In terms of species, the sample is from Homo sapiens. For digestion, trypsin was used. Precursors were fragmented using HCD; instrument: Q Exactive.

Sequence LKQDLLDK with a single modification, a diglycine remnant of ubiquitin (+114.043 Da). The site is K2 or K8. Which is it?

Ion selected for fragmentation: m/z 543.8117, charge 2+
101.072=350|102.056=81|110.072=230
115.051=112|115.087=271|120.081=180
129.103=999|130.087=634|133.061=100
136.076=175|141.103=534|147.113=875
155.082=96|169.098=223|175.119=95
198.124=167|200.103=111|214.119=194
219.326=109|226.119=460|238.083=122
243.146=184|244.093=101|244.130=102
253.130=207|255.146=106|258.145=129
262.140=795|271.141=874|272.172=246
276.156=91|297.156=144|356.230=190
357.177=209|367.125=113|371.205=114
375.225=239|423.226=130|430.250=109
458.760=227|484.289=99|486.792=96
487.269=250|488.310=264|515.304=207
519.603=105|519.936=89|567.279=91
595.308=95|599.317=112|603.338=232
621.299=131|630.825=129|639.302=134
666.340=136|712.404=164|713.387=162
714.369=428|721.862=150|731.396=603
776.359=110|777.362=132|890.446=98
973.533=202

It sits on K2: LK(+114.04)QDLLDK. There is a fit between y1 at 147.113, y2 at 262.140 and y6 at 731.396 and K2, and none between y1 at 147.113, y2 at 262.140 and y6 at 731.396 and K8.

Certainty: 0.99
Identified fragments: 147.11: y1; 262.14: y2; 375.23: y3; 488.31: y4; 603.34: y5; 731.40: y6; 973.53: y7; 487.27: y7(2+); 356.23: b2; 484.29: b3; 599.32: b4; 712.40: b5; 129.10: y1-18; 130.09: y1-17; 244.13: y2-18; 713.39: y6-18; 714.37: y6-17; 357.18: int(QDL); 101.07: imm(Q)